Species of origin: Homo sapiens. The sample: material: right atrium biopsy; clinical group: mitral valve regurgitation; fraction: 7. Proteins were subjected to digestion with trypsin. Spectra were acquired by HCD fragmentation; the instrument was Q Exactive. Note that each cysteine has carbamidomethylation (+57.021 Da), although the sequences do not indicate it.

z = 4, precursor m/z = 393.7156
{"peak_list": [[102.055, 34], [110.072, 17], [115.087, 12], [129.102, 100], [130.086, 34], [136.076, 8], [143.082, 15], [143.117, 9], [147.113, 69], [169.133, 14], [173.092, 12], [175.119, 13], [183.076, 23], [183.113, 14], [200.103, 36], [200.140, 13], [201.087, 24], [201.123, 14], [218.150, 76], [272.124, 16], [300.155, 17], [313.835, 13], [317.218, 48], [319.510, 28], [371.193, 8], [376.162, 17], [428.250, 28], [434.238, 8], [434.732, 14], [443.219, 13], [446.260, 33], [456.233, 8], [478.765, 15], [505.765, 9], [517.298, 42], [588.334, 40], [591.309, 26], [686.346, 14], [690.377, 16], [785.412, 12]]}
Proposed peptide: AQKADKNEVAAEVAK [confident]
Modified residues: none; Elemental formula: C66H114N20O24; Theoretical neutral mass: 1570.8315 Da; Backbone bonds with an ion: 8 of 14; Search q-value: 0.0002; Protein's organism: Homo sapiens; Precursor neutral mass: 1570.833 Da; Stretches of unproven order: A1-Q2, K3-E8
Peak assignments: 147.113 [y1], 218.150 [y2], 317.218 [y3], 446.260 [y4], 517.298 [y5], 588.334 [y6], 200.103 [b2], 443.219 [b8^2], 129.102 [y1-H2O], 130.086 [y1-NH3], 200.140 [y2-H2O], 201.123 [y2-NH3], 428.250 [y4-H2O], 183.076 [b2-NH3], 115.087 [internal-AA-CO], 143.082 [internal-AA], 173.092 [internal-AE-CO], 201.087 [internal-AE], 272.124 [internal-AAE], 300.155 [internal-EVA], 371.193 [internal-EVAA], 102.055 [E immonium]